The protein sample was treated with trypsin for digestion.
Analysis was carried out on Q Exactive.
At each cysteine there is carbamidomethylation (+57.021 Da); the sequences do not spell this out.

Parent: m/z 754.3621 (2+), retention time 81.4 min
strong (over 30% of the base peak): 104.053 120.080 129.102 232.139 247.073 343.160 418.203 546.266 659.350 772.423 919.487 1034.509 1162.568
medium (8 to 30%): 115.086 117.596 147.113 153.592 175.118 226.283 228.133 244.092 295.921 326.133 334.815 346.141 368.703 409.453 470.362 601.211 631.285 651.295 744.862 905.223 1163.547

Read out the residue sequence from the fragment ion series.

The precursor sits at m/z 754.3621 with charge 2+, so the neutral mass is 1506.710 Da.

For the y series, read from the C-terminus and start from water plus a proton (19.018):
y1 175.118: +156.100 = R
y2 232.139: +57.021 = G
y ion 418.203: +186.064 = tentatively W, or A + D, or E + G, order unknown
y ion 546.266: +128.063 = Q
y ion 659.350: +113.084 = L/I
y ion 772.423: +113.073 = L/I
y ion 919.487: +147.064 = F
y ion 1034.509: +115.022 = D
y ion 1162.568: +128.059 = Q
The gap from the last y ion to the whole peptide (MH+) is 345.15, which corresponds to an unassigned stretch

Take a proton (1.007) as the start and read the b series from the N-terminus:
b2 247.073: +246.066 = tentatively D + M, order unknown
b3 346.141: +99.068 = V

The steps fix (246.066 Da)VQDFLLQ(186.064 Da)GR, where a mass stands for residues that they leave open. Leu and Ile weigh the same, so both are written L.

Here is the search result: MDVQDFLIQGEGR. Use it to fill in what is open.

246.066 = MD (calculated 246.067)
186.064 = GE (calculated 186.064)
Peptide mass: 1506.714 Da (calculated).

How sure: near certain
Peak identities: y1 = 175.118, y2 = 232.139, y4 = 418.203, y5 = 546.266, y6 = 659.350, y7 = 772.423, y8 = 919.487, y9 = 1034.509, y10 = 1162.568, b2 = 247.073, b3 = 346.141, internal VQ = 228.133, internal QD = 244.092, internal DVQ = 343.160, Imm-M = 104.053, Imm-F = 120.080